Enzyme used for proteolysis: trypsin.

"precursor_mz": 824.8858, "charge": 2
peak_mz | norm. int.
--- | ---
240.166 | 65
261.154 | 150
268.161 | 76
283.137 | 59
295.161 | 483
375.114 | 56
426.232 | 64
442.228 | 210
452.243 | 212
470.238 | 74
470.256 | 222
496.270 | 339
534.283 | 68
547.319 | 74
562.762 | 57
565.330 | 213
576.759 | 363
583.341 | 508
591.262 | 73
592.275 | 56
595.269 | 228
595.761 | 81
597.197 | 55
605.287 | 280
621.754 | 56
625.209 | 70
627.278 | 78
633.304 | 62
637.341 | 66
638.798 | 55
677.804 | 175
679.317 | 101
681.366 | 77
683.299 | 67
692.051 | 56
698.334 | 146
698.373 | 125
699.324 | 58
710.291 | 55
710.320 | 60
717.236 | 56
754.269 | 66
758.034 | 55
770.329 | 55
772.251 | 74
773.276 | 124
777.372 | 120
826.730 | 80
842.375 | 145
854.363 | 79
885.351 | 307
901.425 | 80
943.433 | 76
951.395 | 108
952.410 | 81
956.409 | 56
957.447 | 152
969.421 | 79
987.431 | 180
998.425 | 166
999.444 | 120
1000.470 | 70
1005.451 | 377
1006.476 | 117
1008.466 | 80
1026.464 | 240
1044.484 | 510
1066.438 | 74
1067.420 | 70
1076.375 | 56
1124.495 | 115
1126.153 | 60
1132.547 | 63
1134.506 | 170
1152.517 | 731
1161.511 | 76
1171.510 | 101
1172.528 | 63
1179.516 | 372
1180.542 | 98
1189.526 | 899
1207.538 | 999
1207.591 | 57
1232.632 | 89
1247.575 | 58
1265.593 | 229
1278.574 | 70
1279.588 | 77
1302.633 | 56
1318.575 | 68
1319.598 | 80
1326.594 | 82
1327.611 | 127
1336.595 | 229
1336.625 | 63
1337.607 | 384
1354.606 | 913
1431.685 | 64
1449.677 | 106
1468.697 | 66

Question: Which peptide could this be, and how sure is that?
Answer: {"TTPAVLDSDGSYFLY": "very strong"}

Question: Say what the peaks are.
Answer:
  268.161 PAV internal
  295.161 y2
  375.114 DSDG internal
  442.228 y3
  452.243 b5-H2O
  470.256 b5
  496.270 PAVLD internal
  565.330 b6-H2O
  583.341 b6
  605.287 y4
  698.373 b7
  951.395 y8
  957.447 b10
  1026.464 b11-H2O
  1044.484 b11
  1066.438 y9
  1161.511 y10-H2O
  1179.516 y10
  1189.526 b12-H2O
  1207.538 b12
  1278.574 y11
  1279.588 y11 M+1
  1336.595 b13-H2O
  1354.606 b13
  1449.677 b14-H2O

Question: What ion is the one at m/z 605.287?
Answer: The ion observed at m/z 605.287 is y4. It represents the last 4 residues (YFLY), charge 1+.

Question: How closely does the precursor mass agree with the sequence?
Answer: The deviation from the calculated m/z of 824.8907 is -5.9 ppm.

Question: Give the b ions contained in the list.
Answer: b5, b6, b7, b10, b11, b12 and b13.